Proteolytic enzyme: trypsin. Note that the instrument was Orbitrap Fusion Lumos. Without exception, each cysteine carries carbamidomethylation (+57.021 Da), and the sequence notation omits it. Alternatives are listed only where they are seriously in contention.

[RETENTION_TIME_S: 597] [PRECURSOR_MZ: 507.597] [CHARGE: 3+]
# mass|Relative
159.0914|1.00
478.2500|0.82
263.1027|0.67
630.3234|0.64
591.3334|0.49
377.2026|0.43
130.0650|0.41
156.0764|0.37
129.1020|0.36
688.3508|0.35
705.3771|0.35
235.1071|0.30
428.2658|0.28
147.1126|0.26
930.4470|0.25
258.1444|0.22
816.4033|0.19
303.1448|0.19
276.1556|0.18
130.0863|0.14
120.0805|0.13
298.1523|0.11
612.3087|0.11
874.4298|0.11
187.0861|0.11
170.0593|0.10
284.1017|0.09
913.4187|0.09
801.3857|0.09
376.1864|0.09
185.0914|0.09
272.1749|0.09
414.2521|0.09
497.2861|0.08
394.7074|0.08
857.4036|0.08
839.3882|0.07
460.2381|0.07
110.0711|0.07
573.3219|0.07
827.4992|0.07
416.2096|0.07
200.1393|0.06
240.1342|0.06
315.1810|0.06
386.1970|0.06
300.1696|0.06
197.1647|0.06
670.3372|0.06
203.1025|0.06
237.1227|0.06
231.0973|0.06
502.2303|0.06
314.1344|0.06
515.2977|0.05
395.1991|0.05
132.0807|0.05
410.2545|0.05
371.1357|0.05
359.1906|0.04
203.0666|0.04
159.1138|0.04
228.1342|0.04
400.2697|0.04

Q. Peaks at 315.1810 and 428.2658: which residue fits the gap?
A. Spacing 113.0848 -> leucine or isoleucine (L/I), residue mass 113.0841.

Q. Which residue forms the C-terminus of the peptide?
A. K, that is, lysine.

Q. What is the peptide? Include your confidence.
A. KWISDWNLTTEK
How sure: 99%

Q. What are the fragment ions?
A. 129.1020 -> y1-H2O+ | 130.0863 -> y1-NH3+ | 147.1126 -> y1+ | 159.0914 -> immonium W | 185.0914 -> internal-TT-H2O | 200.1393 -> internal-NL-CO | 203.0666 -> internal-SD | 203.1025 -> internal-TT | 228.1342 -> internal-NL | 231.0973 -> internal-TE | 258.1444 -> y2-H2O+ | 272.1749 -> internal-WI-CO | 276.1556 -> y2+ | 298.1523 -> b2-NH3+ | 300.1696 -> internal-WI | 315.1810 -> b2+ | 359.1906 -> y3-H2O+ | 377.2026 -> y3+ | 400.2697 -> a3+ | 410.2545 -> b3-H2O+ | 428.2658 -> b3+ | 460.2381 -> y4-H2O+ | 478.2500 -> y4+ | 497.2861 -> b4-H2O+ | 502.2303 -> internal-WISD | 515.2977 -> b4+ | 573.3219 -> y5-H2O+ | 591.3334 -> y5+ | 612.3087 -> b5-H2O+ | 630.3234 -> b5+ | 688.3508 -> y6-NH3+ | 705.3771 -> y6+ | 816.4033 -> b6+ | 874.4298 -> y7-NH3+ | 913.4187 -> b7-NH3+ | 930.4470 -> b7+

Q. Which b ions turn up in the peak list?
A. b2, b3, b4, b5, b6 and b7.

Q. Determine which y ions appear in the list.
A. y1, y2, y3, y4, y5 and y6.

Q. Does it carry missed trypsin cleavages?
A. Uncut after K1; total 1.